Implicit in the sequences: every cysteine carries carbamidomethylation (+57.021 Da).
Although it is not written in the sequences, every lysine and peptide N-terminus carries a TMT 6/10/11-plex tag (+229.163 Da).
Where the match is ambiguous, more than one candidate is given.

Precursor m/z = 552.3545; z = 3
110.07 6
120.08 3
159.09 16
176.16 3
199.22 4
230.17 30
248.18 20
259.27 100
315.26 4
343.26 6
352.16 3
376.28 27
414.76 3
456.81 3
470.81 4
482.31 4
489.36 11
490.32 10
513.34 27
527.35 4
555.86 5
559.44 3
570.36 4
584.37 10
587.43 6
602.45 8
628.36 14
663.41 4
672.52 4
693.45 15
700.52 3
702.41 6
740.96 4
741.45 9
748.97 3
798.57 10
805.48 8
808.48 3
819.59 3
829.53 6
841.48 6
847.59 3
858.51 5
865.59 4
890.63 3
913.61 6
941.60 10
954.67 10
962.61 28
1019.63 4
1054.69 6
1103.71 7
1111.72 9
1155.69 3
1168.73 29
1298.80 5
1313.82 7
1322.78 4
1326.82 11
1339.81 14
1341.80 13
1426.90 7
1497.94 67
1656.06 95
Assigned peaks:
376.28  y1
489.36  y2
693.45  y4
808.48  y5
587.43  b1
700.52  b2
847.59  b3
962.61  b4
1019.63  b5
559.44  a1
672.52  a2
819.59  a3
120.08  Imm-F
230.17  tag ion
Proposed sequence: KLFN[+0.9840]GFIK - 90%
Mods: deamidation on N4; Monoisotopic mass: 1654.0426 Da; Bonds covered: 7 of 7; Neutral mass: 1654.042 Da

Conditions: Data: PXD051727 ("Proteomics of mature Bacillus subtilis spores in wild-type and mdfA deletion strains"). Sample source (organism): Bacillus subtilis PY79. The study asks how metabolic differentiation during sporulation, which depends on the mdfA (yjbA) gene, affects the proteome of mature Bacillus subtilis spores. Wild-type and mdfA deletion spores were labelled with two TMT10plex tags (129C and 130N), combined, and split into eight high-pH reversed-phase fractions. Conditions of this sample: strain: PY79; material: mature spores; extract: high pH reversed-phase peptide fraction; fraction: 8. The proteins had been digested by trypsin. For these measurements the instrument was Orbitrap Fusion.